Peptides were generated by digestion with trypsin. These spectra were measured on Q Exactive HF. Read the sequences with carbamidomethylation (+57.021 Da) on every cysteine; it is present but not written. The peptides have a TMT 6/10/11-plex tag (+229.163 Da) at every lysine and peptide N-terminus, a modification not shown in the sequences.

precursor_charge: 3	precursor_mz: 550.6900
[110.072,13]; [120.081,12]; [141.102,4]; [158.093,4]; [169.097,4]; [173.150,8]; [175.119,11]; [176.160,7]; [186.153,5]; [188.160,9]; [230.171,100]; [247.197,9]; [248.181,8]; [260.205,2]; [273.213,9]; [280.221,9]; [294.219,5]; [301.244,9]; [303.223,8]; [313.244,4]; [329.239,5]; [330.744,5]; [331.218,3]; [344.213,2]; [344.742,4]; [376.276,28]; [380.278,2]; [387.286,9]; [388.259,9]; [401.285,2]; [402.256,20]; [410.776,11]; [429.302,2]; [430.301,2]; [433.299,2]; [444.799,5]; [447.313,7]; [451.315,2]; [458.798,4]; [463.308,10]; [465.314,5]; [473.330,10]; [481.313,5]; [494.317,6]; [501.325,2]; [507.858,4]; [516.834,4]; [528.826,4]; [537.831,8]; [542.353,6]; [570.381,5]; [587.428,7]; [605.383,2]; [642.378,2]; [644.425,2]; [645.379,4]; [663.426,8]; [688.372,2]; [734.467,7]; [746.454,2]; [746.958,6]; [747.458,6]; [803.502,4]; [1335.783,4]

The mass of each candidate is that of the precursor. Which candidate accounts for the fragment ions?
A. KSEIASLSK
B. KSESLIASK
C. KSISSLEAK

The answer is A.

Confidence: secure, 99%
Marked peaks: 230.171 [whole tag], 294.219 [b1^2], 376.276 [y1], 402.256 [b3^2], 458.798 [b4^2], 463.308 [y2], 494.317 [b5^2], 528.826 [b6-H2O^2], 537.831 [b6^2], 587.428 [b1], 663.426 [y4], 734.467 [y5], 803.502 [b3]